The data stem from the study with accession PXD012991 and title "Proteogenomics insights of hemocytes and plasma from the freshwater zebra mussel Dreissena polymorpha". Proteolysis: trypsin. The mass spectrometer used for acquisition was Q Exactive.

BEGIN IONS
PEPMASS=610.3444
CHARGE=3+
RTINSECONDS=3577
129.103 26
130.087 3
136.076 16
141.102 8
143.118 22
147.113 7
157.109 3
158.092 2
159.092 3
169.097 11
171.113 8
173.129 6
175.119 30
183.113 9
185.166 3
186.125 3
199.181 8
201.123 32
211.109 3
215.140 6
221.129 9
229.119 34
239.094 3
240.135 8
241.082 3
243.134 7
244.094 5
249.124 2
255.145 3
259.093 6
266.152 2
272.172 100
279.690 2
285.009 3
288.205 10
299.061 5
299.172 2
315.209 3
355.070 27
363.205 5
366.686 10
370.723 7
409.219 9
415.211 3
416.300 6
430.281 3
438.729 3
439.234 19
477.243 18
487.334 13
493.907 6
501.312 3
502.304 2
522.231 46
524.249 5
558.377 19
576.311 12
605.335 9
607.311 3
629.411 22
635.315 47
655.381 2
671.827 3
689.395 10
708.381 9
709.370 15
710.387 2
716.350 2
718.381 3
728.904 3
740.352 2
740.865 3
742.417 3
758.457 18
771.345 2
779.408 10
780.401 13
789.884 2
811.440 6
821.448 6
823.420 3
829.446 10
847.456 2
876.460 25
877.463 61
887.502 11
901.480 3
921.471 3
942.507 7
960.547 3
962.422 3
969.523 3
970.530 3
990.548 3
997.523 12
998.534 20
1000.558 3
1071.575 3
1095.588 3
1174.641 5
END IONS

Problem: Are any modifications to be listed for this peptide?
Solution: No, none to report.

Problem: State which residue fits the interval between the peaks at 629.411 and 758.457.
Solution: Peak-to-peak difference 129.046; matches glutamate (E), residue mass 129.043.

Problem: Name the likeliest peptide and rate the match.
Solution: GLQDKLSSLEEAAALRK (near certain)

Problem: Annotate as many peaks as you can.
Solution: 129.10 (y1-H2O); 143.12 (a2); 629.41 (y6); 558.38 (y5); 758.46 (y7); 487.33 (y4); 887.50 (y8); 829.45 (b8); 171.11 (b2); 370.72 (y7-H2O 2+); 147.11 (y1); 821.45 (y15-NH3 2+); 416.30 (y3); 811.44 (b8-H2O); 1174.64 (y11); 130.09 (y1-NH3); 742.42 (b7); 1071.58 (b10); 315.21 (y6 2+); 279.69 (y5 2+); 655.38 (b6); 299.17 (b3)

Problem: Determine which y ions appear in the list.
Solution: y1, y3, y4, y5, y6, y7, y8 and y11.

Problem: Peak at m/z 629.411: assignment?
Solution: The ion observed at m/z 629.411 is y6. It represents the last 6 residues (AAALRK), charge 1+.

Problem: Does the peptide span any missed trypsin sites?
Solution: Yes, 2; the enzyme did not cut after K5 and R16.

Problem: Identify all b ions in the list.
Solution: b2, b3, b6, b7, b8 and b10.